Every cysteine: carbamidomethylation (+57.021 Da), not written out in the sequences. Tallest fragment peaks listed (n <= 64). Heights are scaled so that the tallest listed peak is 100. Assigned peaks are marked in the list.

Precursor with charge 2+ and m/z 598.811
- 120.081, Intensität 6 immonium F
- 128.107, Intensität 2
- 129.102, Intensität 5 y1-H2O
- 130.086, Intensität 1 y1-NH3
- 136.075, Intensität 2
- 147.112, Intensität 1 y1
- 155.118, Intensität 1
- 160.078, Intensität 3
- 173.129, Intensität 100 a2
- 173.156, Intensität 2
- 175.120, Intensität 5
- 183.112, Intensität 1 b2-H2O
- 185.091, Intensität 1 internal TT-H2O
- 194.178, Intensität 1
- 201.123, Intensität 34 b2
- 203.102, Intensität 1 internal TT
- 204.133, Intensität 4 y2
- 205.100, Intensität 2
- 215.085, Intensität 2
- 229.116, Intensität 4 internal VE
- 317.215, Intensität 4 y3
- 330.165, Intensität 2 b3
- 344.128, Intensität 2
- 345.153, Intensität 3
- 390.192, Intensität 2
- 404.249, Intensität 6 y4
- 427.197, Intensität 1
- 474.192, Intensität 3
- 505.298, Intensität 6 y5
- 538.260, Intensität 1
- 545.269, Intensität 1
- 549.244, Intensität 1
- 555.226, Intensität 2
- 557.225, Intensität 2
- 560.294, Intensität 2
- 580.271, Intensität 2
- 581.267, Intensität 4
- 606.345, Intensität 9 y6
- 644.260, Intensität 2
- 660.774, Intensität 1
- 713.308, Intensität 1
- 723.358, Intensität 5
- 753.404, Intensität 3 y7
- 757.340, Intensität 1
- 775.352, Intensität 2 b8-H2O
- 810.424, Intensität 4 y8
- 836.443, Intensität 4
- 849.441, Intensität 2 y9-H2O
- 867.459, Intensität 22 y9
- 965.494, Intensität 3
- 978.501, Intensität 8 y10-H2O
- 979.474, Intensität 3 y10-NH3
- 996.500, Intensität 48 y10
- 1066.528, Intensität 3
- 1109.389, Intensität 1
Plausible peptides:
* TVEGGFTTSLGK	99%
Modified residues: none
Calculated monoisotopic mass: 1195.6085 Da
Backbone bonds with an ion: 10 of 11
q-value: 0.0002
Neutral mass: 1195.607 Da
Order taken from the database: T1-V2

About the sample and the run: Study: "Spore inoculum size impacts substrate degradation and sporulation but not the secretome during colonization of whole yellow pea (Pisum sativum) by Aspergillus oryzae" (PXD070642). Species in the dataset: Lathyrus oleraceus and Aspergillus oryzae RIB40. Aqueous extracts of colonized peas; SDC lysis, TCEP/CAA reduction-alkylation, Lys-C/trypsin digestion, C18 cleanup; nanoLC C18 85 min gradient, Orbitrap Exploris 480 DDA HCD, technical triplicates. Sample details: material: aqueous extract of colonized pea; time: 7 days; medium: whole yellow pea (solid-state fermentation). Proteolysis was carried out with trypsin. MS/MS acquired on Orbitrap Exploris 480.